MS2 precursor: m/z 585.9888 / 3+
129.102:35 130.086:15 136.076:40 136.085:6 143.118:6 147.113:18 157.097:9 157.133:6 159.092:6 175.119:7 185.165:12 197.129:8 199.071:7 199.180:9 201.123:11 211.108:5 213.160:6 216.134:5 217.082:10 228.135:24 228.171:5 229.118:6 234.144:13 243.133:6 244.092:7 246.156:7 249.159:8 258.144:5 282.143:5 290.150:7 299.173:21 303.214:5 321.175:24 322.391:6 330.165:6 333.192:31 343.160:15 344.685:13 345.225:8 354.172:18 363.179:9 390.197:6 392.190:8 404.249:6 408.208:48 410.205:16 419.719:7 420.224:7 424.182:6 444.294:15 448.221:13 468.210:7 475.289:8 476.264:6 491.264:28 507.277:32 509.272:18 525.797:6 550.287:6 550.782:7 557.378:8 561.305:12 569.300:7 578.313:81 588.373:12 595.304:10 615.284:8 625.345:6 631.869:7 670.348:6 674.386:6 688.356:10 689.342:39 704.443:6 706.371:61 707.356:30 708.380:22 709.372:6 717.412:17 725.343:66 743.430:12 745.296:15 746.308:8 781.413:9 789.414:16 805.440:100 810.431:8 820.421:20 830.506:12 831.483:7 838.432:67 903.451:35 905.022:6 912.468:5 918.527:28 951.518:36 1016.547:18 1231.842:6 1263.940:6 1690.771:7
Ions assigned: 147.113: y_1, 234.144: y_2, 321.175: y_3, 408.208: y_4, 507.277: y_5, 578.313: y_6, 706.371: y_7, 805.440: y_8, 918.527: y_9, 410.205: b_5, 509.272: b_6, 725.343: b_8, 838.432: b_9, 951.518: b_10, 129.102: y_1-H2O, 130.086: y_1-NH3, 216.134: y_2-H2O, 390.197: y_4-H2O, 688.356: y_7-H2O, 689.342: y_7-NH3, 344.685: y_7-H2O++, 708.380: y_14-H2O++, 392.190: b_5-H2O, 491.264: b_6-H2O, 820.421: b_9-H2O, 810.431: a_9, 185.165: int IV-CO, 199.071: int SE-H2O, 213.160: int IV, 217.082: int SE, 228.135: int VQ, 243.133: int EL, 258.144: int AVS, 299.173: int VQA, 330.165: int SEL
Leading candidate: PAGPSVSELIVQAVSSSK
Estimated confidence: confident, 99%
Could also be: none close
Mods: none | Chemical formula: C76H130N20O27 | Theoretical neutral mass: 1754.9414 Da | Matched intensity: 59% | Source protein: Histone H1.1 (H1-1, P43275) | Location: 37-54 | Taxon: Mus musculus | Neutral mass: 1754.945 Da

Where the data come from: Sample species: Mus musculus. Digestion enzyme: trypsin. MS instrument: Q Exactive | fragmentation: HCD.